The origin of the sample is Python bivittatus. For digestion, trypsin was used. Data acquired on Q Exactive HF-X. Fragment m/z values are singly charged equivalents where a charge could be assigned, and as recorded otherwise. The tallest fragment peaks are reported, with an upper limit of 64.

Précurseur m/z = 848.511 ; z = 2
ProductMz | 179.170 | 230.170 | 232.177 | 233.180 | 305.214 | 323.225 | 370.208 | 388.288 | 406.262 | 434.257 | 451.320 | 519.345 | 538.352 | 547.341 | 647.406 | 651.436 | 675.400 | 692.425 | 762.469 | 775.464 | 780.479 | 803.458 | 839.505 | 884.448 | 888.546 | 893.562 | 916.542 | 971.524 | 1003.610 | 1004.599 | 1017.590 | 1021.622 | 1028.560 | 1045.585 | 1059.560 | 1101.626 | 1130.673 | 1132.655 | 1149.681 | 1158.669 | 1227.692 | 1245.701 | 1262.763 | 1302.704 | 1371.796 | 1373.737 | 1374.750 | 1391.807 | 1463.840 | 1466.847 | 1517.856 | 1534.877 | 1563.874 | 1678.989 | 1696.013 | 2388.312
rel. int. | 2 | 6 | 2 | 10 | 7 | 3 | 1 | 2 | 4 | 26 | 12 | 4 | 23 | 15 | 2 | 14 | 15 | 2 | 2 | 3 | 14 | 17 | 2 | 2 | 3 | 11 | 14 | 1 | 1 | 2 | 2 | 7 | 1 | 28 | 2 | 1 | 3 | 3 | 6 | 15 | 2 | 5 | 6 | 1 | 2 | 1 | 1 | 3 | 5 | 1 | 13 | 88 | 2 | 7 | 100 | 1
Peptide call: (+304.21)-EIQQLEISK(+304.21)
ID confidence: 99%
Elemental formula: C63[13C]14H132N14[15N]4O23; Monoisotopic mass: 1695.0064 Da; Backbone bonds with an ion: 8 of 8; Source protein: Apolipoprotein A-IV (APOA4, A0A9F2NPR4); Location: 49-57; Precursor neutral mass: 1695.007 Da
Annotation:
1696.01  precursor
1045.59  b_6
434.26  b_1
538.35  y_2
803.46  b_4
675.40  b_3
1158.67  b_7
547.34  b_2
651.44  y_3
916.54  b_5
780.48  y_4
451.32  y_1
893.56  y_5
305.21  whole tag
1021.62  y_6
1149.68  y_7
1262.76  y_8
1245.70  b_8
406.26  a_1
519.35  a_2
775.46  a_4
1132.66  y_7-NH3
888.55  a_5
1130.67  a_7
839.51  precursor-H2O²⁺
1017.59  a_6
1004.60  y_6-NH3
647.41  a_3
762.47  y_4-H2O
1227.69  b_8-H2O
370.21  int IQQ
1028.56  b_6-NH3
1003.61  y_6-H2O